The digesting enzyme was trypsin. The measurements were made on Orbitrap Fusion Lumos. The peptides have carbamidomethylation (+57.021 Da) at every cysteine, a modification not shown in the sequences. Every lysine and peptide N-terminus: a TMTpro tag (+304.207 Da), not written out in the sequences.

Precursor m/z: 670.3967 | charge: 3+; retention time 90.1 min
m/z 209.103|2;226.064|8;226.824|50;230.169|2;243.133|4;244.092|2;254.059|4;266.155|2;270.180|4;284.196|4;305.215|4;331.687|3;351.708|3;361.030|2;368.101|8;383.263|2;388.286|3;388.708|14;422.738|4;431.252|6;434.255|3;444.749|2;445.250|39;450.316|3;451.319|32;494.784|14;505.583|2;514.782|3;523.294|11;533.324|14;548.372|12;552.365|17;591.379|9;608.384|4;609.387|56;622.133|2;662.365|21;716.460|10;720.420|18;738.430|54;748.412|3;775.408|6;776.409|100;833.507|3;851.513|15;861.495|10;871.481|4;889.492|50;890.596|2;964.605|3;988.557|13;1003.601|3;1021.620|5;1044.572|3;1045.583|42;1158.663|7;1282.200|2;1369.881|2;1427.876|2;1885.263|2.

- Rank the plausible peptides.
  T[+27.9949]VENIVGLIEGTK
Estimated confidence: 0.90
Close rivals: none close

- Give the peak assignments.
  243.133 = internal IE, 244.092 = internal EN, 270.180 = internal IVG, 284.196 = internal GLI, 305.215 = intact tag, 383.263 = internal IVGL, 434.255 = b1, 451.319 = y1, 533.324 = b2, 552.365 = y2, 591.379 = y3-H2O, 608.384 = y9-H2O++, 609.387 = y3, 662.365 = b3, 720.420 = y4-H2O, 738.430 = y4, 748.412 = a4, 776.409 = b4, 833.507 = y5-H2O, 851.513 = y5, 861.495 = a5, 871.481 = b5-H2O, 889.492 = b5, 964.605 = y6, 988.557 = b6, 1003.601 = y7-H2O, 1021.620 = y7, 1045.583 = b7, 1158.663 = b8

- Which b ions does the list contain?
  b1, b2, b3, b4, b5, b6, b7 and b8.

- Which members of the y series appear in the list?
  y1, y2, y3, y4, y5, y6 and y7.